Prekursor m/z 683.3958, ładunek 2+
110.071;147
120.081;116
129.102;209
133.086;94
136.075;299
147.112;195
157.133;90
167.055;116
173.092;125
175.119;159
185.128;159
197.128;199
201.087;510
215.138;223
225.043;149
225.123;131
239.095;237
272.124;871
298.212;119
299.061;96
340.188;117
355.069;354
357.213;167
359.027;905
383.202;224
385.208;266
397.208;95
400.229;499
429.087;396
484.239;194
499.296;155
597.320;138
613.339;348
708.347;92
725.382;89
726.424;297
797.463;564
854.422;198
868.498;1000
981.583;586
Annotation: y1+ = 175.119, y3+ = 400.229, y4+ = 499.296, y5+ = 613.339, y6+ = 726.424, y7+ = 797.463, y8+ = 868.498, y9+ = 981.583, b2+ = 201.087, b3+ = 272.124, b4+ = 385.208, y3-NH3+ = 383.202, a2+ = 173.092, a4+ = 357.213, internal-AL-CO = 157.133, internal-AL = 185.128, internal-VP = 197.128, internal-ALL = 298.212
Sequence: AEALLAALNVPQR (secure)
Formula: C60H104N18O18 | Explained intensity: 58% | Bonds covered: 10 of 12 | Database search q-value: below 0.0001 | Neutral mass: 1364.777 Da

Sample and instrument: Peptides were produced with trypsin as the protease. Instrument and fragmentation method: Q Exactive, HCD.